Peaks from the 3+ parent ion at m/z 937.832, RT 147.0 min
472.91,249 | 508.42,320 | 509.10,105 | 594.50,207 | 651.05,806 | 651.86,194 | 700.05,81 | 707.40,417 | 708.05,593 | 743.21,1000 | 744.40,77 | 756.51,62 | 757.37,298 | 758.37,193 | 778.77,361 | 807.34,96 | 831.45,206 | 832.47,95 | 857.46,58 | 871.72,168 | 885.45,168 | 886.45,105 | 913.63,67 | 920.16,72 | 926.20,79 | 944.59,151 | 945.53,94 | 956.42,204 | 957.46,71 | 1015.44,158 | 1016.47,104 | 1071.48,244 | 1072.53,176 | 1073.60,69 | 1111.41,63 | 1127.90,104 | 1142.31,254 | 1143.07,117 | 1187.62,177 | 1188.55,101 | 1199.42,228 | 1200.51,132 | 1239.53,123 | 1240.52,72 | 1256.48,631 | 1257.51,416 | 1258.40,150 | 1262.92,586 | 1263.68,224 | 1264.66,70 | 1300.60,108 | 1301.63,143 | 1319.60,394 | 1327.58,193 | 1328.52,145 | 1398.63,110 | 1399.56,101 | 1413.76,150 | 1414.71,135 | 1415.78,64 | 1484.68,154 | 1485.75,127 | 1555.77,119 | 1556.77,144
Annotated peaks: y5 at 757.37, y6 at 885.45, y7 at 956.42, y8 at 1071.48, y9 at 1199.42, y10 at 1256.48, y11 at 1327.58, y12 at 1398.63, y12(2+) at 700.05, y13(2+) at 756.51, b6 at 831.45, b7 at 944.59, b7(2+) at 472.91, b8 at 1015.44, b8(2+) at 508.42, b10 at 1187.62, b11 at 1300.60, b11(2+) at 651.05, b12 at 1413.76, b12(2+) at 707.40, b13 at 1484.68, b13(2+) at 743.21, b14 at 1555.77, b14(2+) at 778.77, b20(2+) at 1142.31, b22(2+) at 1262.92, b23(2+) at 1319.60, y10-17 at 1239.53, b6 M+1 at 832.47, y6 M+1 at 886.45, b7 M+1 at 945.53, y7 M+1 at 957.46, b8 M+1 at 1016.47, b10 M+1 at 1188.55, y9 M+1 at 1200.51, y10-17 M+1 at 1240.52, y10 M+1 at 1257.51, y11 M+1 at 1328.52, y12 M+1 at 1399.56, b12 M+1 at 1414.71, b13 M+1 at 1485.75
Assignment: (tmt)-ATMNLALAGDILAAGQDAQC(nem)QLLR
Certainty: 0.99
Alternatives: nothing close
Modifications: a TMT 6/10/11-plex tag on the N-terminus and N-ethylmaleimide on C20; Formula: C117[13C]4H204N33[15N]O38S2; Bond coverage: 16 of 23; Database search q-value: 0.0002; From protein: Guanine nucleotide-exchange factor SEC12 (Preb, Q9WUQ2); Observed mass: 2810.474 Da; Order taken from the database: A1-A6, G9-D10, Q21-L22

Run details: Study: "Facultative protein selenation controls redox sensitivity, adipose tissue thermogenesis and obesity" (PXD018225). In terms of species, the sample is from Mus musculus. The proteins had been digested by trypsin. The peptide ions were fragmented by CID; the mass spectrometer was LTQ Orbitrap Velos. Expect fragment mass errors of up to 0.5 m/z.